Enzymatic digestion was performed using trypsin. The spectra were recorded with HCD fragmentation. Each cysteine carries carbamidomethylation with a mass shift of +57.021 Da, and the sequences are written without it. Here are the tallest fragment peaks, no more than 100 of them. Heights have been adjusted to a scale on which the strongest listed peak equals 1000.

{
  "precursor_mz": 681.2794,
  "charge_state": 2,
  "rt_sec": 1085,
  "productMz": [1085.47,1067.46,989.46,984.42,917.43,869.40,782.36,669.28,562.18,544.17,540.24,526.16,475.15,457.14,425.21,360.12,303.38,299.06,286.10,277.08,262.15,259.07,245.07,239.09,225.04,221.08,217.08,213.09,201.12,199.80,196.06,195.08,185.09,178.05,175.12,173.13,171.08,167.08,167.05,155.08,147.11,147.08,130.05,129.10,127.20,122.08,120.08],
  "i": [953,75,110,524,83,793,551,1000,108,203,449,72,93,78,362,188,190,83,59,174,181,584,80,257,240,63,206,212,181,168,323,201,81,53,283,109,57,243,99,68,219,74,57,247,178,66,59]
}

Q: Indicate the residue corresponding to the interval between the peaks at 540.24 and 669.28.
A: With a residue mass of 129.04, glutamate (E) matches the gap of 129.04.

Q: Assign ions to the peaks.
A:
y(5): 669.28
y(9): 1085.47
y(7): 869.40
b(2)-H2O: 259.07
y(6): 782.36
y(8): 984.42
y(4): 540.24
y(3): 425.21
y(1): 175.12
b(2)-CH4SO: 213.09
internal TD: 217.08
b(3)-H2O: 360.12
internal SI: 201.12
y(2): 262.15
b(2): 277.08
internal SI-CO: 173.13
b(5)-H2O: 562.18
b(4)-H2O: 475.15
y(9)-H2O: 1067.46

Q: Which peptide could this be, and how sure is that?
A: EM(+15.99)TDSIEDYSR
Confidence in the match: 99%

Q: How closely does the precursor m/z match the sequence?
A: Against the calculated m/z of 681.2799, the error is -0.8 ppm.

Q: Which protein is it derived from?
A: Polyamine-modulated factor 1-binding protein 1 (Pmfbp1, A0A2B4SSS4), residues 578 to 588.